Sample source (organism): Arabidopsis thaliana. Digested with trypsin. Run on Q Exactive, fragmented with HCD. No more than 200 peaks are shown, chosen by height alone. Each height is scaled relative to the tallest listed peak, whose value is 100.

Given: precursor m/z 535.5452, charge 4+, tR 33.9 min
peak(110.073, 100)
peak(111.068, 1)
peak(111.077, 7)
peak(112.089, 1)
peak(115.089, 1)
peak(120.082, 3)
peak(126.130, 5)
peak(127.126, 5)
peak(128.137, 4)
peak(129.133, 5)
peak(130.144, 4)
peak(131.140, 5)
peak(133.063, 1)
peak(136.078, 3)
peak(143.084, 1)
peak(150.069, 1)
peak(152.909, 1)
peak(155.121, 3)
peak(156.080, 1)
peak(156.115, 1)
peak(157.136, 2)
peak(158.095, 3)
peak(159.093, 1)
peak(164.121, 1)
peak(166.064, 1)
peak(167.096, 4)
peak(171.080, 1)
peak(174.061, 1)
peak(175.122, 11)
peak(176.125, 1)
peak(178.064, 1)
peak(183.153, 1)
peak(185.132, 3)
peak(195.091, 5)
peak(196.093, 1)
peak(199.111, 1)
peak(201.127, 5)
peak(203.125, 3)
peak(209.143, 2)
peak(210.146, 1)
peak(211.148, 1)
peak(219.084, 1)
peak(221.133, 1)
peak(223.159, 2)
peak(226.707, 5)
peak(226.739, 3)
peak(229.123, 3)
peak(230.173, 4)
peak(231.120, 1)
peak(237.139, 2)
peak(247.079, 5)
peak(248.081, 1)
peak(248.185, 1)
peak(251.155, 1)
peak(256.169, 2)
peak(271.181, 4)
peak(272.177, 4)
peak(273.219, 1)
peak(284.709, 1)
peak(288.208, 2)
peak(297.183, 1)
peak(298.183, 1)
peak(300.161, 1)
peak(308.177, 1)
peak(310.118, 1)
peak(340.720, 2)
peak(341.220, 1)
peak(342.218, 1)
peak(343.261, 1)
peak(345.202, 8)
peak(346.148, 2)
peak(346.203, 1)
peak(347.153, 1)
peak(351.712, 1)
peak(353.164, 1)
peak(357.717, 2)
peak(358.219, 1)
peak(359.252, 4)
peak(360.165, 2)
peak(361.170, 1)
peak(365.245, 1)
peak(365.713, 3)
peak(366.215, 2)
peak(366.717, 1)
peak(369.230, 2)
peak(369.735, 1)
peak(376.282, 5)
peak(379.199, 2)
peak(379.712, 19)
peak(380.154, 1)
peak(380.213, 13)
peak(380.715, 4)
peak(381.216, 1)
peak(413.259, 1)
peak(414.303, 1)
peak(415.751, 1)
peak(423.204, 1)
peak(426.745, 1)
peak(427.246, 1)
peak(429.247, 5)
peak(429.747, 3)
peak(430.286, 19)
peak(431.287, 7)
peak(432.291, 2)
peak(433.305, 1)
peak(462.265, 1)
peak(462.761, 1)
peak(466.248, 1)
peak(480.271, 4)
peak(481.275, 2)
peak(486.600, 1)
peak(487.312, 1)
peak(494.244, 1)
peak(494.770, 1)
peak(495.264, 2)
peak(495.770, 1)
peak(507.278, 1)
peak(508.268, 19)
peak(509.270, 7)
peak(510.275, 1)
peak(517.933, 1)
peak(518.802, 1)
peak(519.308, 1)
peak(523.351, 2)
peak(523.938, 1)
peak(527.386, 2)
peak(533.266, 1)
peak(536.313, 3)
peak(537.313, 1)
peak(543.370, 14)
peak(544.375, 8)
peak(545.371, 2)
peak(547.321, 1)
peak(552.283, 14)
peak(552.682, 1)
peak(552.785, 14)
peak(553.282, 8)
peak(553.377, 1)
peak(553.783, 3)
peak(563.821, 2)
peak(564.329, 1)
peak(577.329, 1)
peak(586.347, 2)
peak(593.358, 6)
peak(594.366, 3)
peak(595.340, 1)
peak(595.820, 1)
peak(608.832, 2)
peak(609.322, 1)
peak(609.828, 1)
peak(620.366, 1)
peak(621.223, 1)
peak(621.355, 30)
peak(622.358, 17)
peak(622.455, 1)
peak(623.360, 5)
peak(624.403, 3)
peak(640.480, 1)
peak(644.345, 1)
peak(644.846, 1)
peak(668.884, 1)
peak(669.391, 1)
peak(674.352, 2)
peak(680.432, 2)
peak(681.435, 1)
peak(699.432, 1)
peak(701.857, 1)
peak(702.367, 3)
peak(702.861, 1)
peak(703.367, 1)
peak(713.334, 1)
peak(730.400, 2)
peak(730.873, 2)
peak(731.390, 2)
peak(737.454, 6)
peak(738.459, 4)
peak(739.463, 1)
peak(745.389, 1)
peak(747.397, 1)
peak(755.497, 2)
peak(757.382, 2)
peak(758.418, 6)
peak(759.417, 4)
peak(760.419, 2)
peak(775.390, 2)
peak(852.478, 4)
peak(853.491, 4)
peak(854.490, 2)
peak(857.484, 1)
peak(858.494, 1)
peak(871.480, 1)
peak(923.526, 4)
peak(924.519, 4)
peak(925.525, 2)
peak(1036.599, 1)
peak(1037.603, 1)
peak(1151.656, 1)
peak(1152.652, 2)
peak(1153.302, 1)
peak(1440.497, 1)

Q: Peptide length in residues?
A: It contains 17 residues.

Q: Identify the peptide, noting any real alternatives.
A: (tmt)-DYIHVMDLADGHIAALR
How sure: firm

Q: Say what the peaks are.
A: 110.073 imm H | 111.077 imm H iso1 | 112.089 imm R-NH3 | 115.089 int(AA-CO) | 126.130 reporter | 127.126 reporter | 128.137 reporter | 129.133 reporter | 130.144 reporter | 131.140 reporter | 136.078 imm Y | 143.084 int(AA) | 157.136 int(LA-CO) | 158.095 y1-NH3 | 167.096 int(GH-CO) | 175.122 y1 | 176.125 y1 iso1 | 185.132 int(LA) | 195.091 int(GH) | 196.093 int(GH) iso1 | 201.127 int(DL-CO) | 203.125 int(VM-CO) | 209.143 int(HV-CO) | 210.146 int(HV-CO) iso1 | 219.084 int(MD-CO) | 223.159 int(IH-CO) | 229.123 int(DL) | 230.173 cleaved tag | 231.120 int(VM) | 237.139 int(HV) | 247.079 int(MD) | 248.081 int(MD) iso1 | 251.155 int(IH) | 256.169 int(IAA) | 271.181 y2-NH3 | 288.208 y2 | 300.161 int(DLA) | 308.177 int(GHI) | 310.118 int(DGH) | 340.720 y6++ | 341.220 y6++ iso1 | 342.218 y3-NH3 | 345.202 b1 | 346.148 int(VMD) | 346.203 b1 iso1 | 347.153 int(VMD) iso1 | 359.252 y3 | 360.165 int(MDL) | 361.170 int(MDL) iso1 | 369.230 y7++ | 369.735 y7++ iso1 | 379.712 b4++ | 380.213 b4++ iso1 | 380.715 b4++ iso2 | 381.216 b4++ iso3 | 413.259 y4-NH3 | 423.204 int(DGHI) | 426.745 y8++ | 427.246 y8++ iso1 | 429.247 b5++ | 429.747 b5++ iso1 | 430.286 y4 | 431.287 y4 iso1 | 432.291 y4 iso2 | 462.265 y9++ | 462.761 y9++ iso1 | 480.271 a2 | 481.275 int(IHVM) | 494.770 b6++ | 508.268 b2 | 509.270 b2 iso1 | 510.275 b2 iso2 | 518.802 y10++ | 519.308 y10++ iso1 | 543.370 y5 | 544.375 y5 iso1 | 545.371 y5 iso2 | 552.283 b7++ | 552.785 b7++ iso1 | 553.282 b7++ iso2 | 553.783 b7++ iso3 | 593.358 a3 | 594.366 a3 iso1 | 608.832 b8++ | 621.355 b3 | 622.358 b3 iso1 | 623.360 b3 iso2 | 644.345 b9++ | 644.846 b9++ iso1 | 680.432 y6 | 681.435 y6 iso1 | 701.857 b10++ | 737.454 y7 | 738.459 y7 iso1 | 739.463 y7 iso2 | 758.418 b4 | 759.417 b4 iso1 | 760.419 b4 iso2 | 852.478 y8 | 853.491 y8 iso1 | 854.490 y8 iso2 | 857.484 b5 | 858.494 b5 iso1 | 923.526 y9 | 1036.599 y10 | 1037.603 y10 iso1

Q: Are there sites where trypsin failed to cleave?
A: Zero missed sites.

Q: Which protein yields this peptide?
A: Bifunctional UDP-glucose 4-epimerase and UDP-xylose 4-epimerase 1 (UGE1, Q42605), residues 241 to 257; it is shared, with other genes numbering 3.

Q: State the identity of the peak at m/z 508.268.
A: At m/z 508.268 the ion is b2, which denotes the first 2 residues (DY), charge 1+.

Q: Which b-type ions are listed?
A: b1, b2, b3, b4, b5, b6, b7, b8, b9 and b10.